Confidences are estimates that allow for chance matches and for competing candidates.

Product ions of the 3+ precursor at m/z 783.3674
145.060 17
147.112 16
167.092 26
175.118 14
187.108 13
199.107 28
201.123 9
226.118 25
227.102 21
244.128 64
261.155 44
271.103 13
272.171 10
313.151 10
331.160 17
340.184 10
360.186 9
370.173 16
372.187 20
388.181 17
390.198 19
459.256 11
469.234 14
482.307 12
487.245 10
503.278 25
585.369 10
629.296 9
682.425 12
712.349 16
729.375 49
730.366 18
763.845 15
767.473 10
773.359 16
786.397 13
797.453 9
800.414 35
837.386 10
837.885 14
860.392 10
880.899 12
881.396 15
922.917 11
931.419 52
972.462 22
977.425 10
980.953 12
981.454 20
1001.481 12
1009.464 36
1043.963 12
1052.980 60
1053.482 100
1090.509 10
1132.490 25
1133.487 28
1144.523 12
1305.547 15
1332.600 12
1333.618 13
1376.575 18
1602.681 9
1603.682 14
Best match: SGVSGVTSFH[Carbamidomethyl]SIC[Carbamidomethyl]GDAPEIENK
ID confidence: probable, 90%
Mods: carbamidomethylation on H10 and carbamidomethylation on C13
Molecular formula: C98H154N28O37S
Monoisotopic mass: 2347.0750 Da
Error: +2.3 ppm
Bonds covered: 17 of 21
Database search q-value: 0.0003
Measured neutral mass: 2347.080 Da
Residues whose order the peaks leave open: S1-G2, S11-I12, G14-D15, P17-E18
Explained peaks: y(1) 147.11, y(2) 261.16, y(3) 390.20, y(4) 503.28, y(6) 729.38, y(7) 800.41, y(9) 972.46, y(10) 1132.49, y(12) 1332.60, y(13)++ 763.85, y(14)++ 837.39, y(15)++ 880.90, y(16)++ 931.42, y(17)++ 980.95, y(18)++ 1009.46, y(19)++ 1052.98, b(2) 145.06, b(3) 244.13, b(4) 331.16, b(5) 388.18, b(6) 487.25, y(3)-H2O 372.19, y(6)-NH3 712.35, b(3)-H2O 226.12, b(4)-H2O 313.15, b(5)-H2O 370.17, b(6)-H2O 469.23, a(5) 360.19, a(6) 459.26, int(VS) 187.11, int(PE-CO) 199.11, int(VT) 201.12, int(PE) 227.10, int(PEI) 340.18, y(14)++ M+1 837.89, y(15)++ M+1 881.40, y(17)++ M+1 981.45, y(19)++ M+1 1053.48, y(10) M+1 1133.49

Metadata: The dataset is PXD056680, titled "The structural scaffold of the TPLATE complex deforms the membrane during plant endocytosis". The biological material was derived from Arabidopsis thaliana. enzyme=trypsin.